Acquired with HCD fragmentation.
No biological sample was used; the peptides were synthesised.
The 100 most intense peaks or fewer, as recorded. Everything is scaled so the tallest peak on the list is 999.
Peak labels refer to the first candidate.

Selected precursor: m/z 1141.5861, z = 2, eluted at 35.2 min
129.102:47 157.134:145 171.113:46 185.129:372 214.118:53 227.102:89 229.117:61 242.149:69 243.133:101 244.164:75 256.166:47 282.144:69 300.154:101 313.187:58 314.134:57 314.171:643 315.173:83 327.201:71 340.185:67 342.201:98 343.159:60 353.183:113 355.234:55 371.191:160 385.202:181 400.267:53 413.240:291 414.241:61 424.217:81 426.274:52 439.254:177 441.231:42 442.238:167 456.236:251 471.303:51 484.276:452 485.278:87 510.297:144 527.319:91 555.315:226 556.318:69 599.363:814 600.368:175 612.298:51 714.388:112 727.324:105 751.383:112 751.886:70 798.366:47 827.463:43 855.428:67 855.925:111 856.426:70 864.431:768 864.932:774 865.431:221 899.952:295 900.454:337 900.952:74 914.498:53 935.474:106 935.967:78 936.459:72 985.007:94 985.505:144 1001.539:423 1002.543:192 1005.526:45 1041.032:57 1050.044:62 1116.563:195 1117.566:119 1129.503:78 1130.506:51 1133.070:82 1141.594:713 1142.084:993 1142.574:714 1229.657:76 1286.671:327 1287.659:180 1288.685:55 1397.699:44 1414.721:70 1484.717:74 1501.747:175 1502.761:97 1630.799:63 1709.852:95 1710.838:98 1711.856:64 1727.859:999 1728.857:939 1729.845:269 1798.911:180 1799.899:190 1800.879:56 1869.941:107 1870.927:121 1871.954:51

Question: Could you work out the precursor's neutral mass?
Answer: 2281.158 Da [(m/z − 1.00728) × 2].

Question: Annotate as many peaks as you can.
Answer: 244.16 y2, 400.27 y3, 471.30 y4, 599.36 y6, 714.39 y7, 827.46 y8, 914.50 y9, 1001.54 y10, 1116.56 y11, 1229.66 y12, 1286.67 y13, 1414.72 y14, 1501.75 y15, 751.38 y15 2+, 1630.80 y16, 1727.86 y17, 864.43 y17 2+, 1798.91 y18, 899.95 y18 2+, 1869.94 y19, 935.47 y19 2+, 985.01 y20 2+, 185.13 b2, 314.17 b3, 413.24 b4, 484.28 b5, 555.32 b6, 129.10 y1-H2O, 1397.70 y14-NH3, 1484.72 y15-NH3, 1709.85 y17-H2O, 855.43 y17-H2O 2+, 855.93 y17-NH3 2+, 157.13 a2, 527.32 a6, 1133.07 prec-NH3 2+, 171.11 VA internal, 227.10 PE internal, 229.12 EV internal, 242.15 VAA internal, 243.13 LE internal, 282.14 EVA-H2O internal, 300.15 EVA internal, 314.13 PES internal, 342.20 LEV internal, 371.19 EVAA internal, 612.30 PESQGL internal, 315.17 b3 iso1, 414.24 b4 iso1, 485.28 b5 iso1, 556.32 b6 iso1, 600.37 y6 iso1, 751.89 y15 2+ iso1, 856.43 y17-NH3 2+ iso1, 864.93 y17 2+ iso1, 865.43 y17 2+ iso2, 900.45 y18 2+ iso1, 900.95 y18 2+ iso2, 985.51 y20 2+ iso1, 1002.54 y10 iso1, 1117.57 y11 iso1, 1502.76 y15 iso1, 1728.86 y17 iso1

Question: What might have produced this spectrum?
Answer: ALEVAAPESQGLDSSLDGAARPK
Confidence: near certain

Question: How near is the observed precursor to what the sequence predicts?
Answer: m/z (calc) = 1141.5848; error = +1.2 ppm.

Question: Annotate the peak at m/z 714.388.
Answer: It is y7 at m/z 714.388: the last 7 residues (DGAARPK), charge 1+.